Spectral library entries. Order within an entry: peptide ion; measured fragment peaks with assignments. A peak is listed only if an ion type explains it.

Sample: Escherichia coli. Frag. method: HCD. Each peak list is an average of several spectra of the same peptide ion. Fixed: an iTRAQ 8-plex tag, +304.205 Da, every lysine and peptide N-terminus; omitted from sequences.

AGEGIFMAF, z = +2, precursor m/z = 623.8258
(102.056, 18%) imm E, (104.054, 66%) imm M, (166.087, 62%) y1, (237.125, 33%) y2, (305.210, 19%) cleaved tag
(376.250, 38%) b1, (433.269, 12%) b2, (562.315, 20%) b3, (619.335, 93%) b4, (704.425, 32%) a5
(732.422, 100%) b5, (851.496, 11%) a6, (879.490, 68%) b6
Probability: 0.99

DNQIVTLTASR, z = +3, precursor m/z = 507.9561
(101.072, 22%) imm Q, (158.093, 13%) y1-NH3, (175.120, 33%) y1, (245.125, 17%) y2-NH3, (262.152, 7%) y2
(305.211, 19%) cleaved tag, (333.189, 13%) y3, (420.238, 59%) b1, (434.238, 37%) y4, (534.282, 35%) b2
(547.322, 22%) y5, (634.345, 17%) a3, (645.317, 9%) b3-NH3, (648.370, 66%) y6, (662.341, 100%) b3
(729.430, 9%) y7-H2O, (747.438, 66%) y7, (775.425, 16%) b4, (860.524, 8%) y8
Probability: 0.99

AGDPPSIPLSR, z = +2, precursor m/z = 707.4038
(158.094, 3%) y1-NH3, (175.120, 15%) y1, (183.149, 4%) internal IP-CO, (211.145, 3%) internal IP, (245.126, 3%) y2-NH3
(305.210, 8%) cleaved tag, (348.253, 4%) a1, (376.248, 17%) b1, (395.231, 5%) internal PPSI, (433.271, 7%) b2
(455.263, 6%) y4-NH3, (472.290, 11%) y4, (548.297, 62%) b3, (769.468, 4%) y7, (848.500, 5%) y8-H2O
(849.492, 7%) y8-NH3, (866.513, 100%) y8
Probability: 0.99